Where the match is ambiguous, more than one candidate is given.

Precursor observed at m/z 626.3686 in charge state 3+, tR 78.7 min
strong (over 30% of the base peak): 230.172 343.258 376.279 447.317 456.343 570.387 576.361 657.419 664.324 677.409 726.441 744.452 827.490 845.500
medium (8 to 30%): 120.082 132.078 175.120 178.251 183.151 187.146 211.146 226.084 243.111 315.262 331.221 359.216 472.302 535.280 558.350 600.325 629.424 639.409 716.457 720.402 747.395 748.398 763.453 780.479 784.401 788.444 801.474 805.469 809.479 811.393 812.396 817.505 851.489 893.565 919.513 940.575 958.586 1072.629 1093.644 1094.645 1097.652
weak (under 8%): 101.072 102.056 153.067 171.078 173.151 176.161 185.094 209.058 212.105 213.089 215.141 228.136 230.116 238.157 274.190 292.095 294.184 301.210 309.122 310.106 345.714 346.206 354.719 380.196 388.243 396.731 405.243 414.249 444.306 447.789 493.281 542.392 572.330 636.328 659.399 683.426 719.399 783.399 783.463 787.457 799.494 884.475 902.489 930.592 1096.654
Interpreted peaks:
| m/z | ion |
|---|---|
| 376.279 | y1+ |
| 447.317 | y2+ |
| 576.361 | y3+ |
| 677.409 | y4+ |
| 805.469 | y5+ |
| 919.513 | y6+ |
| 343.258 | b1+ |
| 456.343 | b2+ |
| 570.387 | b3+ |
| 657.419 | b4+ |
| 744.452 | b5+ |
| 845.500 | b6+ |
| 958.586 | b7+ |
| 1072.629 | b8+ |
| 558.350 | y3-H2O+ |
| 659.399 | y4-H2O+ |
| 787.457 | y5-H2O+ |
| 788.444 | y5-NH3+ |
| 902.489 | y6-NH3+ |
| 639.409 | b4-H2O+ |
| 726.441 | b5-H2O+ |
| 827.490 | b6-H2O+ |
| 940.575 | b7-H2O+ |
| 315.262 | a1+ |
| 542.392 | a3+ |
| 629.424 | a4+ |
| 716.457 | a5+ |
| 817.505 | a6+ |
| 930.592 | a7+ |
| 187.146 | TI-CO internal |
| 212.105 | QT-H2O internal |
| 215.141 | TI internal |
| 228.136 | LN internal |
| 230.116 | QT internal |
| 243.111 | NQ internal |
| 101.072 | Imm-Q |
| 102.056 | Imm-E |
| 230.172 | intact tag |
Sequence: (+229.16)-ILNSSTINQTEAK(+229.16) (confidence 99%)
PTMs: a TMT 6/10/11-plex tag on the N-terminus and a TMT 6/10/11-plex tag on K13
Formula: C75[13C]8H143N19[15N]2O27
Precursor error: +9.0 ppm
Protein: Methyl-accepting chemotaxis sensory transducer (Dhaf_1122, B8FZV8)
Position in protein: 359-371
Residues the ladder does not order: none

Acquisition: Sample from Desulfitobacterium hafniense DCB-2. Sample conditions: strain: DCB-2; material: cells; extract: OFF-Gel peptide fraction; fraction: 07. Enzyme used for proteolysis: trypsin. Spectra were acquired by HCD fragmentation; the instrument was Orbitrap Fusion Lumos.